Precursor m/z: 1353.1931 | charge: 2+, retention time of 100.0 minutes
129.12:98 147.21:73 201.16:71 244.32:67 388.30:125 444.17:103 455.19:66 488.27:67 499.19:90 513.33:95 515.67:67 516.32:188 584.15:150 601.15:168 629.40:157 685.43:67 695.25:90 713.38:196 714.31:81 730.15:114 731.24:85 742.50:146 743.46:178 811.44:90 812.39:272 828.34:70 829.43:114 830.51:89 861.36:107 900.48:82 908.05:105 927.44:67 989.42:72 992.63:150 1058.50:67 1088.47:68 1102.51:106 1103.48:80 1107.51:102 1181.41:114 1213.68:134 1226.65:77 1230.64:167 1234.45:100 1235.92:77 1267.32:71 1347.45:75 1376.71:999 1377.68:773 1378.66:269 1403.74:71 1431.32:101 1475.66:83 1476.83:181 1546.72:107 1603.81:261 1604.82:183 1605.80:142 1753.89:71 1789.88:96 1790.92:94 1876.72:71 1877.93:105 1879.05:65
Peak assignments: 129.12 y1-H2O | 147.21 y1 | 388.30 y3 | 488.27 b5 | 516.32 y4 | 584.15 b6-NH3 | 601.15 b6 | 629.40 y5 | 713.38 b7-NH3 | 714.31 b7-NH3 iso1 | 742.50 y6 | 811.44 b8-H2O | 812.39 b8-NH3 | 829.43 b8 | 992.63 y8 | 1102.51 b10 | 1103.48 b10 iso1 | 1107.51 y9 | 1230.64 b12 | 1376.71 y12 | 1377.68 y12 iso1 | 1546.72 y14 | 1603.81 y15 | 1604.82 y15 iso1 | 1789.88 y16 | 1790.92 y16 iso1
Best candidate: ANTNSLEVSWGAVPTADSYLLQLQK, probability 99%
PTMs: none; Molecular formula: C120H189N31O40; Monoisotopic mass: 2704.3708 Da; Error: +0.3 ppm; Share of listed intensity explained: 58%; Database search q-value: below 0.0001; Precursor neutral mass: 2704.372 Da; Order not fixed by the main ion series: A1-S5, E7-V8, P14-A16, S18-Y19, L23-Q24

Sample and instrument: Organism(s): Xenopus laevis. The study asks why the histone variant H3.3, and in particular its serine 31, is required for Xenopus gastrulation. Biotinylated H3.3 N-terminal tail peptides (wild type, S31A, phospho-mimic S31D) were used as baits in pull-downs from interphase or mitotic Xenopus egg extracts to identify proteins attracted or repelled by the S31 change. Sample conditions: material: egg extract; extract: biotinylated H3.3 N-terminal tail peptide pull-down, streptavidin beads. Peptides were generated by digestion with trypsin. Mass spectrometer Orbitrap Fusion, fragmentation HCD. Fragment masses are of low resolution, good to about 0.5 m/z.